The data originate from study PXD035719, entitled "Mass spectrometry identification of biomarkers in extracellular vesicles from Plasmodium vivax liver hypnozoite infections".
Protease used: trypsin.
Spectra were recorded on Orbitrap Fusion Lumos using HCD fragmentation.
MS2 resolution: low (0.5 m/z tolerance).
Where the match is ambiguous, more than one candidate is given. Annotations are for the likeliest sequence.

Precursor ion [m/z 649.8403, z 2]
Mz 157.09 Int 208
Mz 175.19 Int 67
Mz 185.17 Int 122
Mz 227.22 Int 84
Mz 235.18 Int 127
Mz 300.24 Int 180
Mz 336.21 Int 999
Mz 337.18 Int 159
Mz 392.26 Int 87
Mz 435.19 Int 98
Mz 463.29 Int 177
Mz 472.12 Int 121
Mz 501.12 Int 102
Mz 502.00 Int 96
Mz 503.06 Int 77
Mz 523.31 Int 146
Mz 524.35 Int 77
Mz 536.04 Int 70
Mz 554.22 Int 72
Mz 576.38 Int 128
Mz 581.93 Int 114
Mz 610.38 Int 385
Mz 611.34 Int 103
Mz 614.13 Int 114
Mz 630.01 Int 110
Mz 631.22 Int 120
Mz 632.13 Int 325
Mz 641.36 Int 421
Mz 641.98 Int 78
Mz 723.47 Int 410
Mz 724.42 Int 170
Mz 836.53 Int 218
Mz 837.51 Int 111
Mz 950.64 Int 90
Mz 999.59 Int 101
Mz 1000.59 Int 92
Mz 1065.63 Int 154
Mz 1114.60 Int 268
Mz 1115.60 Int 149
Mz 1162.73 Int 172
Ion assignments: y1+ = 175.19; y4+ = 523.31; y5+ = 610.38; y6+ = 723.47; y7+ = 836.53; y8+ = 999.59; y9+ = 1114.60; b2+ = 185.17; b3+ = 300.24; b4+ = 463.29; b5+ = 576.38; y1-H2O+ or a2+ = 157.09; y5+ isotope = 611.34; y6+ isotope = 724.42; y7+ isotope = 837.51; y9+ isotope = 1115.60
Proposed peptide: AIN[Deamidated]YLISGYQR
Match probability: 0.99
Molecular formula: C59H91N15O18
Calculated mass: 1297.6667 Da
Error: -0.5 ppm
Cleavages seen: 7 of 10
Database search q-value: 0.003
Observed mass: 1297.666 Da